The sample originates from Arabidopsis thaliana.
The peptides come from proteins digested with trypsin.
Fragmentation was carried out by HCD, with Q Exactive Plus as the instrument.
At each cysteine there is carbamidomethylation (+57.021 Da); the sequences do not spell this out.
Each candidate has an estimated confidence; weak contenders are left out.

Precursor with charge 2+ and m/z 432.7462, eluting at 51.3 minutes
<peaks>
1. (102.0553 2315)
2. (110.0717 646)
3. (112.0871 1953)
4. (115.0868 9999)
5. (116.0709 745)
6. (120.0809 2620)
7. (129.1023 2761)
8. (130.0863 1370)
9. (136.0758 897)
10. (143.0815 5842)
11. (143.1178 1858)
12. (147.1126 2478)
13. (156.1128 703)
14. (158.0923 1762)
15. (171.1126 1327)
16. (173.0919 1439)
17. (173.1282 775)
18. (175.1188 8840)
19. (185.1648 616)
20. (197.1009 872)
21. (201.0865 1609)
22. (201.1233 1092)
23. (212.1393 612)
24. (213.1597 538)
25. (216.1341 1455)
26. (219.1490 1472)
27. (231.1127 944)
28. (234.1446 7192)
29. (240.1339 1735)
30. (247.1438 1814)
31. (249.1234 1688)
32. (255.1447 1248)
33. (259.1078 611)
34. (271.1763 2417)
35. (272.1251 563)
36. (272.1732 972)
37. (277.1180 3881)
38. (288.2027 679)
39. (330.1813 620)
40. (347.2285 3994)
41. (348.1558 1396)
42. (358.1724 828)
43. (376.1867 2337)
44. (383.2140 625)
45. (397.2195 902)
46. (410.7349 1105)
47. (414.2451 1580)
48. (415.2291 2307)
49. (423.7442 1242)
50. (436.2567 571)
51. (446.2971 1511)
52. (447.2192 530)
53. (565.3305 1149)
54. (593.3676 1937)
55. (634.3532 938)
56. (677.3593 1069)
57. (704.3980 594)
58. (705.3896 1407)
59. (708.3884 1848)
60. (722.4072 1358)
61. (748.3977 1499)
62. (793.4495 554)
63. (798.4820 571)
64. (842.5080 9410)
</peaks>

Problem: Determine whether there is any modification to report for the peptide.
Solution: No, nothing to report.

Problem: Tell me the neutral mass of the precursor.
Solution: Neutral mass = 2 × (m/z − 1.00728) = 863.478 Da.

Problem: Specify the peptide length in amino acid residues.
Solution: The peptide has 8 residues.

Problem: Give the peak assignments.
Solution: y1 +K at 147.1126; y2 +S at 234.1446; y3 +I at 347.2285; y4 +V at 446.2971; y5 +F at 593.3676; y6 +E at 722.4072; y7 +A at 793.4495; b2 +AA at 143.0815; b3 +E at 272.1251; y1-H2O at 129.1023; y1-NH3 at 130.0863; y2-H2O at 216.1341; y6-H2O at 704.3980; a2 at 115.0868; internal-AEF at 348.1558; internal-EFV at 376.1867; Imm-E at 102.0553; Imm-F at 120.0809

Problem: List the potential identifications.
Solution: AAEFVISK
ID confidence: high
Alternatives: none

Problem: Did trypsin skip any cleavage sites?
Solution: No.